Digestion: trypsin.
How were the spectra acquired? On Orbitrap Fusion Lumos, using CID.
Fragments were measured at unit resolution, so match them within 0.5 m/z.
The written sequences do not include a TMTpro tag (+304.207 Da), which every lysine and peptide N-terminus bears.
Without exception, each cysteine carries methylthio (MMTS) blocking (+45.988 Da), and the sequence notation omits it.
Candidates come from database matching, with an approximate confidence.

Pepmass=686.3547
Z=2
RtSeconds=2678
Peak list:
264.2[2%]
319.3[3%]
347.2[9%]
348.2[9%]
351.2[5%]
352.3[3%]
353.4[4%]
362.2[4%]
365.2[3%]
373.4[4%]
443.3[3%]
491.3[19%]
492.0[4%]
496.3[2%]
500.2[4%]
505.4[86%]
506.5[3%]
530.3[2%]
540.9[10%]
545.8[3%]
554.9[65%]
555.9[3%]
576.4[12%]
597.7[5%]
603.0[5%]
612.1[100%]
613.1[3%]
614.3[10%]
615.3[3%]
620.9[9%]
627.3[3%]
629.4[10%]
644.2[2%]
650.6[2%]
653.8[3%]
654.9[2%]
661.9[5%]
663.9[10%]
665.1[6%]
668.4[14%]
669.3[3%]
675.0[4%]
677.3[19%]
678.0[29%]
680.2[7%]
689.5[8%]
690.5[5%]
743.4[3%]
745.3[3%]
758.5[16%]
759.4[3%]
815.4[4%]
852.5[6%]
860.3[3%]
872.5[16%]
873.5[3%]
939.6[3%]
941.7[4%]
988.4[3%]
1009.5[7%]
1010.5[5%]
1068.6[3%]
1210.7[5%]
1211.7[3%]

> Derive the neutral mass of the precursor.
With 1.00728 as the proton mass, (m/z − 1.00728) × 2 = 1370.695 Da.

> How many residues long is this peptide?
Length: 11 residues.

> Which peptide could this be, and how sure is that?
* GPAVEGGHVNM [99%]

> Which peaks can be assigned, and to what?
b10++ 612.1
b8++ 505.4
b9++ 554.9
prec-H2O++ 677.3
b7 872.5
b5 758.5
b4 629.4
y6 614.3
b8 1009.5
b1 362.2
b6 815.4
y4 500.2
b7 13C 873.5
b5 13C 759.4
y7 743.4
y6 13C 615.3
b3 530.3
y2 264.2

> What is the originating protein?
ALK tyrosine kinase receptor (ALK, Q9UM73), residues 1468 to 1478.